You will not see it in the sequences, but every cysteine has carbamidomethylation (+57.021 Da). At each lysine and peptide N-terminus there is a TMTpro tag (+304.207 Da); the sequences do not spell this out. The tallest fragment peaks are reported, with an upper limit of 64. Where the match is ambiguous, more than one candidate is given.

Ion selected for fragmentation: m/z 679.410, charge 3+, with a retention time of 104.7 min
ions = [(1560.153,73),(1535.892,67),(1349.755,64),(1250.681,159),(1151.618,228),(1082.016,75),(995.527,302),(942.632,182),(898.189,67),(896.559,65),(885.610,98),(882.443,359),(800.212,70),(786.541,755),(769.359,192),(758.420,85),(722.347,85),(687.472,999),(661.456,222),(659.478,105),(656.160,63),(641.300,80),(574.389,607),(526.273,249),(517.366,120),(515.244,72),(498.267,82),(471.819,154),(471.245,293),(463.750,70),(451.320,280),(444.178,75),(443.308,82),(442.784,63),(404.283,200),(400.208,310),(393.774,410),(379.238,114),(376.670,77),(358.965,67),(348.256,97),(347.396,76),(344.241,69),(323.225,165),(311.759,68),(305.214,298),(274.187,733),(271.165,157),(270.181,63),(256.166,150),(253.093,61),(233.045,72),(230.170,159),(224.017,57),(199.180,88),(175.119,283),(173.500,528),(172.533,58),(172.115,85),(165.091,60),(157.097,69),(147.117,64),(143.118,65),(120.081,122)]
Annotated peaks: b4 = 687.47 | b5 = 786.54 | y2 = 274.19 | b3 = 574.39 | y7 = 882.44 | y8 = 995.53 | tag ion = 305.21 | y1 = 175.12 | y4 = 526.27 | y10 = 1151.62 | b1 = 404.28 | y6 = 769.36 | b7 = 942.63 | y11 = 1250.68 | VVG internal = 256.17 | b2 = 517.37 | a4 = 659.48 | b6 = 885.61 | y8 2+ = 498.27 | y5 = 641.30 | y6-NH3 2+ = 376.67 | VG internal = 157.10 | y12 = 1349.76 | GIV internal = 270.18 | DH internal = 253.09
Proposed peptide: VLGIVVGVLLQDHDVR (99%)
Elemental formula: C86[13C]7H159N23[15N]2O25
Theoretical neutral mass: 2035.2115 Da
Bonds covered: 14 of 15
Protein: CCR4-NOT transcription complex, subunit 1 (Cnot1, G3V7M0)
Location: 1966-1981
Species: Rattus norvegicus
Neutral mass: 2035.208 Da
Residues the ladder does not order: H13-D14

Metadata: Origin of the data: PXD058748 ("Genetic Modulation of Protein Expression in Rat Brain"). Sample from Rattus norvegicus. Sample details: material: whole brain. Proteins were proteolysed with trypsin. The mass spectrometer used was Orbitrap Fusion, with HCD as the fragmentation method.